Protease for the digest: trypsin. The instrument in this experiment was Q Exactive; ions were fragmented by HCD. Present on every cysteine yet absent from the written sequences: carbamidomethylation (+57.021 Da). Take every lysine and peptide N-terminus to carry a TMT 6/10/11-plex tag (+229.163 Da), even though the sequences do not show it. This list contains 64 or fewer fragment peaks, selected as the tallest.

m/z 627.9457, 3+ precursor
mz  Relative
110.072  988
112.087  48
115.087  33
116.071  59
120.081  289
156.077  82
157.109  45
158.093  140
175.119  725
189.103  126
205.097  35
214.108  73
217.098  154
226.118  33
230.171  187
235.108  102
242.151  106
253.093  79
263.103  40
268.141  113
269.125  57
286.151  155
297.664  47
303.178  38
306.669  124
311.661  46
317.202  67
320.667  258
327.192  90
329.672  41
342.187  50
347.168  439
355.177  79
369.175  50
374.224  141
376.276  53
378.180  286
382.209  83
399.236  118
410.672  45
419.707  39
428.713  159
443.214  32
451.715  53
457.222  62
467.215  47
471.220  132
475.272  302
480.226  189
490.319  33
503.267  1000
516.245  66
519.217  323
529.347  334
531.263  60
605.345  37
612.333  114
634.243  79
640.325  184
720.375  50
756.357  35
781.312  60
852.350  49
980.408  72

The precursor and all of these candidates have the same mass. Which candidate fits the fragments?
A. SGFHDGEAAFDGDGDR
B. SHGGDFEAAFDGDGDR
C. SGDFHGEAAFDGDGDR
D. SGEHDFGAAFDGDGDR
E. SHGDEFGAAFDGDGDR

Candidate D.

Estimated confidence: 99%
Fragment matches:
m/z 503.267: b3+
m/z 110.072: immonium H
m/z 175.119: y1+
m/z 347.168: y3+
m/z 519.217: y5+
m/z 475.272: a3+
m/z 120.081: immonium F
m/z 378.180: b5++
m/z 320.667: b4++
m/z 480.226: b7++
m/z 230.171: cleaved tag
m/z 640.325: b4+
m/z 374.224: b2+
m/z 158.093: y1-NH3+
m/z 471.220: b7-H2O++
m/z 612.333: a4+
m/z 235.108: int DF-CO
m/z 634.243: y6+
m/z 253.093: int HD
m/z 980.408: y10+
m/z 317.202: b1+
m/z 781.312: y7+
m/z 451.715: b6++
m/z 369.175: b5-H2O++
m/z 852.350: y8+
m/z 112.087: immonium R-NH3
m/z 311.661: b4-H2O++
m/z 157.109: y1-H2O+
m/z 263.103: int DF
m/z 205.097: int FG